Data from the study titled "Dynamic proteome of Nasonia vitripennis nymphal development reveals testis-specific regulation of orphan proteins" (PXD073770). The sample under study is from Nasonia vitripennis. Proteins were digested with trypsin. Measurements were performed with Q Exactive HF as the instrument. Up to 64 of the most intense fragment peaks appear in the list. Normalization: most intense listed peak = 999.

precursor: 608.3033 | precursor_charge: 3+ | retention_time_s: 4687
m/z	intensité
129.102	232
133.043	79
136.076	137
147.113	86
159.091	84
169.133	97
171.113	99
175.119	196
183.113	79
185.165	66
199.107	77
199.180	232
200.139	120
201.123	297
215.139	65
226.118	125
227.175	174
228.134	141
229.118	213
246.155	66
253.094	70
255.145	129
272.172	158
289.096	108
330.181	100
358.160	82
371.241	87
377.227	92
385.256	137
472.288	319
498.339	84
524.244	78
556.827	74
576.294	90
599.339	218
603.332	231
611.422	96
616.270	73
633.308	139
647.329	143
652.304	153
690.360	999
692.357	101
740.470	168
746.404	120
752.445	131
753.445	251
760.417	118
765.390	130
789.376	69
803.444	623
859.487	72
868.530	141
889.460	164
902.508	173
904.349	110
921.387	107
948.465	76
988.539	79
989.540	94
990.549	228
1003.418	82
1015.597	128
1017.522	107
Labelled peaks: 133.043 [Imm-C(cam)], 175.119 [y1], 200.139 [a2], 228.134 [b2], 255.145 [y2-17], 272.172 [y2], 371.241 [y3], 472.288 [y4], 603.332 [y5], 616.270 [b6-17], 690.360 [y6], 789.376 [y14-18^2+], 803.444 [y7], 902.508 [y8], 921.387 [b8]
Best candidate: LNNSGFC[Carbamidomethyl]QVISMTVPR
Probability correct: 0.99
Runners-up: none in contention
Molecular formula: C77H127N23O24S2
Bonds covered: 9 of 15
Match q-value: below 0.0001
Protein match: Coronin (100121211, A0A7M7QSN5)
Location: 337-352
Observed mass: 1821.888 Da